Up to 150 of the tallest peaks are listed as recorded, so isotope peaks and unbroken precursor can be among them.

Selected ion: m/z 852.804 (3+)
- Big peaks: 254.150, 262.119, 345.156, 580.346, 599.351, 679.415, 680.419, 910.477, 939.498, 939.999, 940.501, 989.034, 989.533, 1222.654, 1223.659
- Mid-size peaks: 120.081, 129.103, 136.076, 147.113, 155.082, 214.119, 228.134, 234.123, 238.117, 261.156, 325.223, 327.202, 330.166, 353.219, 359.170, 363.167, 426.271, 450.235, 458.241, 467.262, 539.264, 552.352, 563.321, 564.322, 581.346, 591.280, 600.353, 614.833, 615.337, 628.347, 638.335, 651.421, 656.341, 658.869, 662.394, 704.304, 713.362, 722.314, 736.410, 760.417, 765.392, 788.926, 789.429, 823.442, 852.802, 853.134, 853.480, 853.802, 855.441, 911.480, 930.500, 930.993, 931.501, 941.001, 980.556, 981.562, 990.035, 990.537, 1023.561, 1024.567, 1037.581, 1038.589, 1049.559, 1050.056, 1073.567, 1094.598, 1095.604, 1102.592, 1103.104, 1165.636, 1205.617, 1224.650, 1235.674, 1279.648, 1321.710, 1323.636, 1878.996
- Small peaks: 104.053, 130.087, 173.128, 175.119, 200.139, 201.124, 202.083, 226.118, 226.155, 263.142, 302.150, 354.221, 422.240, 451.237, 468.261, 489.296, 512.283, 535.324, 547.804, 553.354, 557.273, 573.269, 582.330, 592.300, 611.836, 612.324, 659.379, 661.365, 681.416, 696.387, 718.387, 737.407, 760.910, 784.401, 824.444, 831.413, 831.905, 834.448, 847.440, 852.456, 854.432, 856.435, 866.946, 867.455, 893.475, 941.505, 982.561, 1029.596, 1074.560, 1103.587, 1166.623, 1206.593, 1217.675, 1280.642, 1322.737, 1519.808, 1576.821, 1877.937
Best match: PGVVNIVPGFGPTVGAAISSHPQINK (prob. 99%)
Modifications: none; Chemical formula: C116H186N32O33; Theoretical neutral mass: 2555.3860 Da; Explained intensity: 73%; Protein: Retinaldehyde dehydrogenase 3 (ALDH1A3, P47895); Protein positions: 227-252; Organism: Homo sapiens; Neutral mass: 2555.390 Da; Stretches of unproven order: P1-G2, P8-F10, P12-T13, P22-I24
What each peak is:
| m/z | ion |
|---|---|
| 120.081 | immonium F |
| 129.103 | y1-H2O |
| 130.087 | y1-NH3 |
| 147.113 | y1 |
| 155.082 | b2 |
| 173.128 | TV-CO internal |
| 200.139 | NI-CO internal |
| 201.124 | TV internal |
| 214.119 | VN internal |
| 226.118 | PQ internal |
| 226.155 | a3 |
| 228.134 | NI internal |
| 254.150 | b3 |
| 261.156 | y2 |
| 262.119 | GFG internal |
| 302.150 | PGF internal |
| 325.223 | a4 |
| 327.202 | VNI internal |
| 353.219 | b4 |
| 354.221 | b4 iso1 |
| 359.170 | PGFG internal |
| 426.271 | VVNI internal |
| 450.235 | b5-NH3 |
| 451.237 | b5-NH3 iso1 |
| 467.262 | b5 |
| 468.261 | b5 iso1 |
| 512.283 | y9++ |
| 547.804 | y10++ |
| 552.352 | a6 |
| 553.354 | a6 iso1 |
| 557.273 | PGFGPT internal |
| 563.321 | b6-NH3 |
| 564.322 | b6-NH3 iso1 |
| 580.346 | b6 |
| 581.346 | b6 iso1 |
| 582.330 | y5-NH3 |
| 599.351 | y5 |
| 600.353 | y5 iso1 |
| 611.836 | y12++ |
| 651.421 | a7 |
| 661.365 | y13++ |
| 662.394 | b7-NH3 |
| 679.415 | b7 |
| 680.419 | b7 iso1 |
| 736.410 | y6 |
| 737.407 | y6 iso1 |
| 760.417 | y15++ |
| 788.926 | y16++ |
| 789.429 | y16++ iso1 |
| 823.442 | y7 |
| 824.444 | y7 iso1 |
| 852.802 | precursor+++ |
| 853.134 | precursor+++ iso1 |
| 910.477 | y8 |
| 911.480 | y8 iso1 |
| 930.500 | y19-H2O++ |
| 930.993 | y19-NH3++ |
| 931.501 | y19-NH3++ iso1 |
| 939.498 | y19++ |
| 939.999 | y19++ iso1 |
| 940.501 | y19++ iso2 |
| 941.001 | y19++ iso3 |
| 980.556 | b10 |
| 981.562 | b10 iso1 |
| 982.561 | b10 iso2 |
| 989.034 | y20++ |
| 989.533 | y20++ iso1 |
| 990.035 | y20++ iso2 |
| 990.537 | y20++ iso3 |
| 1023.561 | y9 |
| 1024.567 | y9 iso1 |
| 1037.581 | b11 |
| 1038.589 | b11 iso1 |
| 1094.598 | y10 |
| 1095.604 | y10 iso1 |
| 1102.592 | y22++ |
| 1165.636 | y11 |
| 1205.617 | y12-NH3 |
| 1217.675 | b13-H2O |
| 1222.654 | y12 |
| 1223.659 | y12 iso1 |
| 1235.674 | b13 |

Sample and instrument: Sample source (organism): Homo sapiens. Recorded for this sample: strain: HCC1937; material: cells; extract: HLA class I bound peptides (immunoprecipitation); method: Q Exactive. Fragmentation technique: HCD.